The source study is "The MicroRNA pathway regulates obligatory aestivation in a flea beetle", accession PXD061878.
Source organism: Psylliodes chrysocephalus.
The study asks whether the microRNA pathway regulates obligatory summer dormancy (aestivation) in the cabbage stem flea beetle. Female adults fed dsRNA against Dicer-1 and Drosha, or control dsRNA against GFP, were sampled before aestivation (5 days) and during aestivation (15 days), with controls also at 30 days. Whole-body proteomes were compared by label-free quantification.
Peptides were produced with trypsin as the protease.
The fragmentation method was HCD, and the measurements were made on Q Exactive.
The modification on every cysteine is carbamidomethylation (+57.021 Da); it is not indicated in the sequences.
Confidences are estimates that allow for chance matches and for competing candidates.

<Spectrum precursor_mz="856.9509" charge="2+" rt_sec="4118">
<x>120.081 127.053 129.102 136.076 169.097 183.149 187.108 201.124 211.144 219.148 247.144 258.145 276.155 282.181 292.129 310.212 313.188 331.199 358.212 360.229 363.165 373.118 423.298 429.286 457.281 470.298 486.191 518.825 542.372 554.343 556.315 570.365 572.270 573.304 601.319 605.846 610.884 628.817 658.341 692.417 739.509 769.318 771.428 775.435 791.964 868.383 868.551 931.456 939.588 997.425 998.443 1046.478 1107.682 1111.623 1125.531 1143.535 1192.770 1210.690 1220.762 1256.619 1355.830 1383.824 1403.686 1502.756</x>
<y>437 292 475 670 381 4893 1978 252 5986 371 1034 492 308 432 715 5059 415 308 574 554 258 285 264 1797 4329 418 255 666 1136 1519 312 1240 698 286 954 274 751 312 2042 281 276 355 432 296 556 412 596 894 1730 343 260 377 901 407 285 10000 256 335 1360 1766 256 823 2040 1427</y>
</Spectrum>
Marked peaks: [(1143.54, "y10"), (211.14, "b2"), (310.21, "b3"), (183.15, "a2"), (457.28, "b4"), (658.34, "y6"), (1403.69, "y12"), (429.29, "a4"), (1256.62, "y11"), (1502.76, "y13"), (570.37, "b5"), (542.37, "a5"), (247.14, "int. VF"), (601.32, "y5"), (931.46, "y8"), (572.27, "y10²⁺"), (358.21, "int. FLP"), (360.23, "int. IVF"), (258.15, "y2-H2O"), (129.10, "y1-H2O"), (120.08, "immonium F"), (771.43, "y7"), (1046.48, "y9"), (219.15, "int. VF-CO"), (628.82, "y11²⁺"), (276.16, "y2"), (1125.53, "y10-H2O"), (373.12, "int. PDC")]
Peptide candidates: {"PIVFLPDCIGPEVEK": "99%"}
Mods: only the fixed ones
Molecular formula: C79H125N17O23S
Theoretical neutral mass: 1711.8855 Da
Precursor error: +1.0 ppm
Matched intensity: 72%
Bond coverage: 10 of 14
Species: Psylliodes chrysocephalus
Neutral mass: 1711.887 Da
Residues whose order the peaks leave open: P1-I2, P11-V13, E14-K15